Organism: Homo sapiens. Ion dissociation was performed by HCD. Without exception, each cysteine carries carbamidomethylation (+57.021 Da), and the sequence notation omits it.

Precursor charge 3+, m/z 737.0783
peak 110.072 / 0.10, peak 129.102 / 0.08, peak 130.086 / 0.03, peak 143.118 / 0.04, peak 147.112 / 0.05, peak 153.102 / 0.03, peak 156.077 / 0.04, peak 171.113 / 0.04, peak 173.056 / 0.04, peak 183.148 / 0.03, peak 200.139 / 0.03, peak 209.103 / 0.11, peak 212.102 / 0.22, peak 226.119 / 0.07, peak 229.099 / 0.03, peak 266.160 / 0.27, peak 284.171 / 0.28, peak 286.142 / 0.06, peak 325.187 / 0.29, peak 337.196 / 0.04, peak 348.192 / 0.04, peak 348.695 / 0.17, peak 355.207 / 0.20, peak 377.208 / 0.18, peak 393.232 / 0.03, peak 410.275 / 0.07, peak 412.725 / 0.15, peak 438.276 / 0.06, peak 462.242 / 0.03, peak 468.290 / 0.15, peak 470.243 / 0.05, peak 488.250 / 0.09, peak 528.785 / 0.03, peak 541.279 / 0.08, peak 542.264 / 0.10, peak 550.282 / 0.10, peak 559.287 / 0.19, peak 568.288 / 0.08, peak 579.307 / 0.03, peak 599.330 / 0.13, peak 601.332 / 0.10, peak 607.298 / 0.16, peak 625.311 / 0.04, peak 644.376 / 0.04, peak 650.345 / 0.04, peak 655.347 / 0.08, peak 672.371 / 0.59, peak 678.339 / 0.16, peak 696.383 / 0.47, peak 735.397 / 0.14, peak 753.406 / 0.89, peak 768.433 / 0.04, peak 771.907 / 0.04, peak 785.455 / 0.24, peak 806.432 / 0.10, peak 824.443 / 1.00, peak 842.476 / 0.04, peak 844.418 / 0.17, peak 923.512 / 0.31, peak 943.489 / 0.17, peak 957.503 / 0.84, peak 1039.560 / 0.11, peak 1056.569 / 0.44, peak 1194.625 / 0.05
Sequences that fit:
- TKIPNIYAIGDVVAGPMLAHK picked at isotope +1 90%
Calculated mass: 2207.2136 Da
Matched intensity: 64%
Organism: Homo sapiens
Stretches of unproven order: T1-I9, G10-V12
Fragment annotation: 824.443 [y8] | 753.406 [y7] | 672.371 [int(PNIYAI)] | 696.383 [y6] | 923.512 [y9] | 325.187 [int(IPN)] | 284.171 [y2] | 266.160 [y2-H2O] | 212.102 [int(PN)] | 355.207 [y3] | 559.287 [int(PNIYA)] | 377.208 [y7^2] | 348.695 [y6^2] | 468.290 [y4] | 412.725 [y8^2] | 599.330 [y5] | 209.103 [int(AH)] | 110.072 [imm(H)] | 550.282 [int(PMLAH)] | 488.250 [int(PNIY)] | 129.102 [y1-H2O] | 226.119 [int(AGP)] | 286.142 [int(IGD)] | 1194.625 [y12] | 147.112 [y1] | 337.196 [y3-H2O] | 143.118 [int(IG-CO)] | 173.056 [int(GD)] | 171.113 [int(IG)] | 348.192 [int(IYA)] | 229.099 [int(PM)] | 130.086 [y1-NH3]